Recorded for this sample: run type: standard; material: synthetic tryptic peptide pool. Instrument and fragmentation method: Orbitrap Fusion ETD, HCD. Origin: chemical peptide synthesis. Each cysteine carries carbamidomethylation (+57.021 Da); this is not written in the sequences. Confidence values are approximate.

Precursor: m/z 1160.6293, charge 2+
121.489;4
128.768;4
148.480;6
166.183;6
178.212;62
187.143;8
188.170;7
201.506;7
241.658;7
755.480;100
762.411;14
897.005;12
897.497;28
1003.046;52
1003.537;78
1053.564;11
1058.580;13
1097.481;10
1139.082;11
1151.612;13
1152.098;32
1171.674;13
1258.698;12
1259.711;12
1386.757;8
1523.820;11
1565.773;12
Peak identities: 187.143: a2+, 755.480: y7+, 762.411: y14++, 897.005: y17++, 1003.046: y19++, 1003.537: y19++ 13C, 1053.564: y20++, 1058.580: y10+, 1151.612: parent-H2O++, 1152.098: parent-NH3++, 1171.674: y11+, 1258.698: y12+, 1259.711: y12+ 13C, 1386.757: y13+, 1523.820: y14+, 1565.773: b15+
Best candidate: TITPDVGLHQSLTSDPTVAVLR, 90%
Modified residues: none | Elemental formula: C101H170N28O34 | Calculated mass: 2319.2434 Da | Explained intensity: 72% | Stretches of unproven order: T1-I2, P4-D5, V6-L8, T13-D15, P16-R22